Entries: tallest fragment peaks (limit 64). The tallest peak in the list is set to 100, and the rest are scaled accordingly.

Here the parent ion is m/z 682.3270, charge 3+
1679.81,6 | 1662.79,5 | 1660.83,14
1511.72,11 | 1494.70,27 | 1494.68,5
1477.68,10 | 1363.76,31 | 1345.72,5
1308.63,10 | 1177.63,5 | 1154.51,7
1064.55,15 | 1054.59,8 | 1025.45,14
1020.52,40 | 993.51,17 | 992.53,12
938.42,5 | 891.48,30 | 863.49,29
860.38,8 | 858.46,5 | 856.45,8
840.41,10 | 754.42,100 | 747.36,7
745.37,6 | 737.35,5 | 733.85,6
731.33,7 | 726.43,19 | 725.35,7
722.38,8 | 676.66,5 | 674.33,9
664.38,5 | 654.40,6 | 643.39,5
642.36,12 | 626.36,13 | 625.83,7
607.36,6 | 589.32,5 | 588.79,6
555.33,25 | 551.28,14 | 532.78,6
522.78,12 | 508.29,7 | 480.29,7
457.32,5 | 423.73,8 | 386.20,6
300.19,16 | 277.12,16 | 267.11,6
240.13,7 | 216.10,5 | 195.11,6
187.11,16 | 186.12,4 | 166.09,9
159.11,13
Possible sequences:
1) VARIDAQHESSNGEKGAEF: confident, 99%
Formula: C85H133N27O32
Matched intensity: 56%
Cleavages seen: 10 of 18
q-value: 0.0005
Protein match: U4/U6 small nuclear ribonucleoprotein Prp31 (prp-31, Q9N592)
Taxon: Caenorhabditis elegans
Order not fixed by the main ion series: V1-D5, S11-N12, G13-E14, K15-G16, A17-E18
Peak labels: 166.09 -> y1+, 186.12 -> int KG, 267.11 -> int HE, 277.12 -> y2-H2O+, 386.20 -> int EKGA, 551.28 -> y5+, 555.33 -> b5+, 588.79 -> b11-H2O++, 626.36 -> b6+, 676.66 -> prec-NH3+++, 726.43 -> a7+, 737.35 -> y7+, 754.42 -> b7+, 840.41 -> b16++, 863.49 -> a8+, 891.48 -> b8+, 938.42 -> y9+, 992.53 -> a9+, 1020.52 -> b9+, 1025.45 -> y10+, 1154.51 -> y11+, 1308.63 -> b12+, 1477.68 -> b14-NH3+, 1494.70 -> b14+, 1662.79 -> b16-NH3+, 1679.81 -> b16+

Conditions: The sample was obtained from Caenorhabditis elegans. The sample: strain: syp-4::ha(ie29); gfp::cosa-1(meIs8); genotype: HA-tagged SYP-4, GFP-tagged COSA-1; material: meiotic nuclei from germline; time: young adult (48 hours after L1); medium: peptone-enriched nematode growth medium with E. coli OP50; treatment: bait: anti-HA antibody (SYP-4::HA); extract: anti-HA immunoprecipitation, in-gel digestion. Protein cleavage by chymotrypsin.